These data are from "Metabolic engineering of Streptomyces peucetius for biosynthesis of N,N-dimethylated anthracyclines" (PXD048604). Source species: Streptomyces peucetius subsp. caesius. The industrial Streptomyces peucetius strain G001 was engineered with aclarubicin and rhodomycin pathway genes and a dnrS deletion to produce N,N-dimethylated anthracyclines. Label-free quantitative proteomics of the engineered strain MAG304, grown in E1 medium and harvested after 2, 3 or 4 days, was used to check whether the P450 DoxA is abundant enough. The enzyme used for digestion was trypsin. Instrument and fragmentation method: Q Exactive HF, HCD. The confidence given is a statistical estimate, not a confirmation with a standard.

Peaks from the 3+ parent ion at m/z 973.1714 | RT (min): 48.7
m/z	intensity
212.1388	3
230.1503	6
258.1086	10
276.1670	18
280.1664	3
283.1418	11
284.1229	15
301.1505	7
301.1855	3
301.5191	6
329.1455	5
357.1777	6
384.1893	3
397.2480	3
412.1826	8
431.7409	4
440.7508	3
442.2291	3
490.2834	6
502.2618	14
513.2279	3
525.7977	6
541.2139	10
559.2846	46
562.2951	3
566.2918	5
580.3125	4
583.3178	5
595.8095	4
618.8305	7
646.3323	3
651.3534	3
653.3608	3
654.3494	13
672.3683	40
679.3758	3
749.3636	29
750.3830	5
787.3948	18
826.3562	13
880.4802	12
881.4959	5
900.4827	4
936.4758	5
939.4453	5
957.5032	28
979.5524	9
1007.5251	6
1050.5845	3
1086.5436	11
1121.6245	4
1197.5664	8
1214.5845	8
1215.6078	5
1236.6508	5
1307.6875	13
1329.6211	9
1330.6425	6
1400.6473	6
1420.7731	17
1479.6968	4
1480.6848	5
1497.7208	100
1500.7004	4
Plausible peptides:
* TKAPANPTVVAADAIPADQEGLDIGPETR (prob. 0.99)
Modifications: none; Chemical formula: C125H205N35O45; Calculated monoisotopic mass: 2916.4829 Da; Error: +3.3 ppm; Intensity explained: 83%; Backbone bonds with an ion: 21 of 28
Fragment ions:
276.1670: y(2)
502.2618: y(4)
559.2846: y(5)
672.3683: y(6)
787.3948: y(7)
900.4827: y(8)
957.5032: y(9)
1086.5436: y(10)
1214.5845: y(11)
1329.6211: y(12)
1400.6473: y(13)
1497.7208: y(14)
749.3636: y(14)²⁺
230.1503: b(2)
301.1855: b(3)
583.3178: b(6)
880.4802: b(9)
440.7508: b(9)²⁺
979.5524: b(10)
490.2834: b(10)²⁺
1050.5845: b(11)
525.7977: b(11)²⁺
1121.6245: b(12)
1236.6508: b(13)
618.8305: b(13)²⁺
1307.6875: b(14)
654.3494: b(14)²⁺
1420.7731: b(15)
442.2291: y(8)-NH3²⁺
1197.5664: y(11)-NH3
1479.6968: y(14)-H2O
1480.6848: y(14)-NH3
212.1388: b(2)-H2O
566.2918: b(6)-NH3
431.7409: b(9)-H2O²⁺
258.1086: int. QE
283.1418: int. PAN
284.1229: int. PAD
329.1455: int. AADA
357.1777: int. VAAD
384.1893: int. ANPT
412.1826: int. PADQ